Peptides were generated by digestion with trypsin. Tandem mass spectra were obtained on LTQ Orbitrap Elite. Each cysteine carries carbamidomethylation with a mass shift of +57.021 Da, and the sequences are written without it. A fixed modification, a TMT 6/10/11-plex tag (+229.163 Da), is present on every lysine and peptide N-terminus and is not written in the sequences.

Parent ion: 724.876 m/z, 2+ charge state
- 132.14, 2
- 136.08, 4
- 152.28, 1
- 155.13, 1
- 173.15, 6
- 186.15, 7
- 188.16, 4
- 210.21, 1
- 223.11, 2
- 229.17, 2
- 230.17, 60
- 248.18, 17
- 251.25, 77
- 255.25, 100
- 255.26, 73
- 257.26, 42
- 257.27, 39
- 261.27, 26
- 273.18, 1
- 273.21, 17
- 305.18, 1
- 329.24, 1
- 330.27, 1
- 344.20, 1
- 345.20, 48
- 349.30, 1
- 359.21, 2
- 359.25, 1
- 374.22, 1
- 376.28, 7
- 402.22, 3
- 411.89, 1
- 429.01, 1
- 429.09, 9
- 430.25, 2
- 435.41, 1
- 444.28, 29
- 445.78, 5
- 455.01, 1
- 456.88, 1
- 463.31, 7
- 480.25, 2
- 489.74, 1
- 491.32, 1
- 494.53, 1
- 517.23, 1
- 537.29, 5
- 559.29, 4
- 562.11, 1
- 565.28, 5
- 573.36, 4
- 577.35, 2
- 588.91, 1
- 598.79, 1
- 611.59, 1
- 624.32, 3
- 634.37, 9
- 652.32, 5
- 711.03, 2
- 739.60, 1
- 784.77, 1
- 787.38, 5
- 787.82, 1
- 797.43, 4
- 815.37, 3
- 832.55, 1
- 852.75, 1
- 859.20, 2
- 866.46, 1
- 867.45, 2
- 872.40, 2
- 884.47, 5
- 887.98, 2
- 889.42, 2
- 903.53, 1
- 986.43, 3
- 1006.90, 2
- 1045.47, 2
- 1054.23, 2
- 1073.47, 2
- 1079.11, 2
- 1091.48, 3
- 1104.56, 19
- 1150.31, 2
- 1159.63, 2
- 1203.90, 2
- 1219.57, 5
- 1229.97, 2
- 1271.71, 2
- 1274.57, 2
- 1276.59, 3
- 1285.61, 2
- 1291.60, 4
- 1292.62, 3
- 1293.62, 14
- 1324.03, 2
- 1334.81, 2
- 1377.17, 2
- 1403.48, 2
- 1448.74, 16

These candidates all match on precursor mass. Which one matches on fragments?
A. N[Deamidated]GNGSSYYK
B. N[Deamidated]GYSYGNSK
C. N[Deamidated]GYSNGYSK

Answer: B
For the b and y ions, the match counts are 5 for A, 15 for B and 11 for C.

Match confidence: 99%
Ion assignments:
376.28: y1
463.31: y2
577.35: y3
634.37: y4
797.43: y5
884.47: y6
1104.56: y8
345.20: b1
402.22: b2
565.28: b3
652.32: b4
815.37: b5
872.40: b6
986.43: b7
1073.47: b8
359.25: y1-NH3
866.46: y6-H2O
867.45: y6-NH3
374.22: a2
537.29: a3
624.32: a4
787.38: a5
1448.74: precursor
136.08: immonium Y
230.17: whole tag